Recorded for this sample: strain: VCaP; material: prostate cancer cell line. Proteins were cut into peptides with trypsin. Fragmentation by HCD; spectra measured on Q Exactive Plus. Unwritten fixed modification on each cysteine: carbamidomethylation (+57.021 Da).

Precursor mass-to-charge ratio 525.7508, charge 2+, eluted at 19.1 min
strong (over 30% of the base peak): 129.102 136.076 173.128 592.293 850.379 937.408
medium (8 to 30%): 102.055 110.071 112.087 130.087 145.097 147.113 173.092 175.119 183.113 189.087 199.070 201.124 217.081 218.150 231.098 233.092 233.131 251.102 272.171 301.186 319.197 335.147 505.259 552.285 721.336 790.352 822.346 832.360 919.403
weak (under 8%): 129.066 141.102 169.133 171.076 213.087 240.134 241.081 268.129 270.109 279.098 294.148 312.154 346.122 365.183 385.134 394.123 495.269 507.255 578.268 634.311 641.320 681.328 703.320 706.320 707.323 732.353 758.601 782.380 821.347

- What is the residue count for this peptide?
  A total of 10 residues.

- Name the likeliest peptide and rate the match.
  ISEESGETAK, probability 99%

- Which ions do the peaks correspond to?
  102.055: immonium E, 129.102: y1-H2O, 130.087: y1-NH3, 145.097: TA-CO internal, 147.113: y1, 173.092: TA internal, 173.128: a2, 183.113: b2-H2O, 189.087: SE-CO internal, 199.070: SE-H2O internal, 201.124: b2, 213.087: ET-H2O internal, 217.081: SE internal, 218.150: y2, 231.098: ET internal, 301.186: y3-H2O, 312.154: b3-H2O, 319.197: y3, 346.122: SEE internal, 505.259: y5, 592.293: y6, 703.320: y7-H2O, 721.336: y7, 832.360: y8-H2O, 850.379: y8, 919.403: y9-H2O, 937.408: y9

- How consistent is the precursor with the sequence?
  Calculated m/z: 525.7511; error: -0.6 ppm.

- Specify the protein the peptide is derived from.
  Calcineurin-binding protein cabin-1 (CABIN1, Q9Y6J0), residues 382 to 391.

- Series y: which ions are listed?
  y1, y2, y3, y5, y6, y7, y8 and y9.